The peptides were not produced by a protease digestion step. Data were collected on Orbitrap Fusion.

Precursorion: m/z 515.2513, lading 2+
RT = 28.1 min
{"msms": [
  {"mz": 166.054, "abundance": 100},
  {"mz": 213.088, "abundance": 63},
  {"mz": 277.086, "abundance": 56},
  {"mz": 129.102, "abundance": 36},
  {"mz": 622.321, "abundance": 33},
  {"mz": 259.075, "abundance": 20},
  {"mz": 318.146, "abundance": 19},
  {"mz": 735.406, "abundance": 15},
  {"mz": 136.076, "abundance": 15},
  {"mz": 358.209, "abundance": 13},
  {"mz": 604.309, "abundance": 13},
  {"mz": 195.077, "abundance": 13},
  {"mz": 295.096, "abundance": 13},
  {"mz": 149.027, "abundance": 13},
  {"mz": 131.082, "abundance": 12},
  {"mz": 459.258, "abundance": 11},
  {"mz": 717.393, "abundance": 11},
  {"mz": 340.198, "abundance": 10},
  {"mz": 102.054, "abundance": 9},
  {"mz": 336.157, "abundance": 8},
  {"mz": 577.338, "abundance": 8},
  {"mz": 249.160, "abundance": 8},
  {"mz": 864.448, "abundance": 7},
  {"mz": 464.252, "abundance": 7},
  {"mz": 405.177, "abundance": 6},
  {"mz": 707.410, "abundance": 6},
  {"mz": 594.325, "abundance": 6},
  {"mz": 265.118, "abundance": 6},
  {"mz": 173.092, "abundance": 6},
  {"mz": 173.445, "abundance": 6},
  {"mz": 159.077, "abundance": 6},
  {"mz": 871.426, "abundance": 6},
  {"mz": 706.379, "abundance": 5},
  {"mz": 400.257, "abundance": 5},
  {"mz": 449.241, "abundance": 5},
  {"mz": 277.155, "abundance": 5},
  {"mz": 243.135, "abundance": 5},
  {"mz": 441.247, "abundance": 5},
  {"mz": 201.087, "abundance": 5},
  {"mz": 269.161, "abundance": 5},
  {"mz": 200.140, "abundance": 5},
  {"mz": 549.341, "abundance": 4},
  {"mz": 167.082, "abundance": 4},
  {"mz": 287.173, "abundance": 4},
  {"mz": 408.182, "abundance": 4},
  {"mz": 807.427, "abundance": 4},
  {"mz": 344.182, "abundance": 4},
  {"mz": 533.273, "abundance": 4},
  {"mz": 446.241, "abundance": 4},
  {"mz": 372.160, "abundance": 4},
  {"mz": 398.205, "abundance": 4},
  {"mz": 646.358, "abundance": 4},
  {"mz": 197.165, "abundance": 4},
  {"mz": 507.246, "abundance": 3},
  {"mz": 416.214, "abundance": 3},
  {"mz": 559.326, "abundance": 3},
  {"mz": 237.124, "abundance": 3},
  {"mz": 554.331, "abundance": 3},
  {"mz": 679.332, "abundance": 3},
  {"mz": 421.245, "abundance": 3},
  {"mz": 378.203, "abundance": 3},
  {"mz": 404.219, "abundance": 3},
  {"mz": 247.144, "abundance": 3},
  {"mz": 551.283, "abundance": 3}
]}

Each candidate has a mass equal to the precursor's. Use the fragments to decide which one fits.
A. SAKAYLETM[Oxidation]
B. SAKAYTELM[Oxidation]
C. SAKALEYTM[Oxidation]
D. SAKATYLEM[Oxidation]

Answer: D
Matched b and y ion counts: 6 for A, 8 for B, 6 for C and 11 for D.

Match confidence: very high
Explained peaks: y1 166.054, y2-H2O 277.086, b6 622.321, int. ATY-H2O 318.146, b7 735.406, immonium Y 136.076, b4 358.209, b6-H2O 604.309, y2 295.096, a2 131.082, b5 459.258, b7-H2O 717.393, b4-H2O 340.198, int. ATY 336.157, int. YL-CO 249.160, b8 864.448, int. KATY 464.252, a7 707.410, a6 594.325, int. TY 265.118, int. AT 173.092, b2 159.077, y7 871.426, int. ATYL 449.241, int. YL 277.155, int. LE 243.135, b5-H2O 441.247, b3-H2O 269.161, int. AK 200.140, b3 287.173, y3 408.182, y7-CH4SO 807.427, y3-CH4SO 344.182, y4-CH4SO 507.246, int. TY-CO 237.124, y6-CH4SO 679.332, int. TYL 378.203